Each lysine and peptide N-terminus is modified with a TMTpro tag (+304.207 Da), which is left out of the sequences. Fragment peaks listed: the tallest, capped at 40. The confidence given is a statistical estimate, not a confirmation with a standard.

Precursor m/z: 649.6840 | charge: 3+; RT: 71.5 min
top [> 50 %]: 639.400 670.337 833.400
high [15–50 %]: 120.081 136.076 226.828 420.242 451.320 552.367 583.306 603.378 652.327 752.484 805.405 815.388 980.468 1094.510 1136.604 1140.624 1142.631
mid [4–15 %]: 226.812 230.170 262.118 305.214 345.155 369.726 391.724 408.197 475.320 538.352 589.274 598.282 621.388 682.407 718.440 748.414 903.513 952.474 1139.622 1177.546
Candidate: DYSYFNTLSTK [confident, 99%]
Theoretical neutral mass: 1946.0282 Da | Precursor mass error: +1.0 ppm | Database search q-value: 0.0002 | Precursor neutral mass: 1946.030 Da | Residues whose order the peaks leave open: none
Peak identities:
120.081	F immonium
136.076	Y immonium
262.118	internal FN
305.214	whole tag
420.242	b1
451.320	y1
552.367	y2
583.306	b2
621.388	y3-H2O
639.400	y3
652.327	b3-H2O
670.337	b3
752.484	y4
805.405	a4
815.388	b4-H2O
833.400	b4
952.474	a5
980.468	b5
1094.510	b6
1177.546	b7-H2O

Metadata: Proteins were digested with trypsin. The data come from Orbitrap Fusion Lumos.